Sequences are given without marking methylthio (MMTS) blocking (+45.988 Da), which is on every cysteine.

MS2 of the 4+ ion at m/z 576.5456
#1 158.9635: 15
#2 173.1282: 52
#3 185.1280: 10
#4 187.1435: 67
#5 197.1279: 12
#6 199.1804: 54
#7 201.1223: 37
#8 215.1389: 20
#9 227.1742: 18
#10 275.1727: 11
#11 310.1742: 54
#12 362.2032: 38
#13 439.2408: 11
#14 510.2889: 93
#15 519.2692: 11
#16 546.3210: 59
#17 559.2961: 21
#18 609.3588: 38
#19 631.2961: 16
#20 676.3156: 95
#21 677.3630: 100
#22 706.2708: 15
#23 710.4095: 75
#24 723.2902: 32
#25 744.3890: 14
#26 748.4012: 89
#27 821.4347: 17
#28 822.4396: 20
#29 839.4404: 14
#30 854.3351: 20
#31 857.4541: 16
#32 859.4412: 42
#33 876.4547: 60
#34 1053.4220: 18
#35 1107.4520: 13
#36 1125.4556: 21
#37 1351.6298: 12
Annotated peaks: b11++ 676.3156 | y4+ 510.2889 | y6+ 710.4095 | a2+ 199.1804 | y2+ 310.1742 | y5+ 609.3588 | y7-NH3+ 822.4396 | b2+ 227.1742 | y7-H2O+ 821.4347 | b7+ 857.4541 | y7+ 839.4404 | b6+ 744.3890 | b11+ 1351.6298
Peptide: ILNEHHLYDTDLETVSLYK
Certainty: firm, 99%
Modifications: none
Precursor mass error: +2.2 ppm
Explained intensity: 40%
Cleavages seen: 9 of 18
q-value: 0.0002
Protein: Histone-lysine N-methyltransferase SET5 (SET5, P38890)
Order taken from the database: N3-H6, Y8-D11, S16-L17, Y18-K19

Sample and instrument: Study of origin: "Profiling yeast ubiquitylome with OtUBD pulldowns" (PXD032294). Source organism: Saccharomyces cerevisiae. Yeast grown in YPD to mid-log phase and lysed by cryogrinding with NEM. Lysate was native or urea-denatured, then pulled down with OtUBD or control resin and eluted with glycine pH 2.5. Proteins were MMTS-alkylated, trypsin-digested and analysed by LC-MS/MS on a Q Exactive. Sample details: material: whole cell lysate, affinity pulldown eluate; medium: YPD; time: mid-exponential phase. enzyme=trypsin. Spectrometer: Q Exactive.